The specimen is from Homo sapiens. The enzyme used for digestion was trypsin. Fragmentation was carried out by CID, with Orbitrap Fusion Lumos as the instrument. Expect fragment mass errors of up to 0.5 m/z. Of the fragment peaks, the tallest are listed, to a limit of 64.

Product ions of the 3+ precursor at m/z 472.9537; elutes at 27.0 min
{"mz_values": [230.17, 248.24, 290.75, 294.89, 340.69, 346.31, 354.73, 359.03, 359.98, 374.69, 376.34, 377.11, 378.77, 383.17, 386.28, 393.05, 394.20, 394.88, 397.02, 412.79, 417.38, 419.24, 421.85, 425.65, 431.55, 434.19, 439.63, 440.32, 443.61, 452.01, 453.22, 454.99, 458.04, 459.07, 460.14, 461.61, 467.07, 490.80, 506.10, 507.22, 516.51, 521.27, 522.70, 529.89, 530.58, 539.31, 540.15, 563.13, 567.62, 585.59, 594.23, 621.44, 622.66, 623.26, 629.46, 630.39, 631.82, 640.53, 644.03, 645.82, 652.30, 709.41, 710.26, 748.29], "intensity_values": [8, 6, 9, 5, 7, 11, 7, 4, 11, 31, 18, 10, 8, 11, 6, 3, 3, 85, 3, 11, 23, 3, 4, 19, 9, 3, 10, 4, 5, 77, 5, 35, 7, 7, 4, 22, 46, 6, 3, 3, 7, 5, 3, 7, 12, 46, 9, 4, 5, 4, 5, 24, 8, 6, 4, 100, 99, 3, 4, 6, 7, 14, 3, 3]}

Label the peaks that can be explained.
376.34 is y1 +K[TMT6plex], 539.31 is y2 +Y, 652.30 is y3 +I, 709.41 is y4 +G, 419.24 is y5++ +Q, 386.28 is b1 +[TMT6plex]-R, 290.75 is b3++ +HG, 383.17 is b5++ +QG, 467.07 is precursor-H2O+++, 540.15 is y2 M+1, 710.26 is y4 M+1

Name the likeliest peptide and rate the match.
[TMT6plex]-RHGQGIYK[TMT6plex] 0.99

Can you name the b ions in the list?
b1, b3 and b5.

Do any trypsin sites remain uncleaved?
1 found, after R1.

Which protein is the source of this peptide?
Radial spoke head 1 homolog (RSPH1, Q8WYR4), residues 53 to 60.

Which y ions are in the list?
y1, y2, y3, y4 and y5.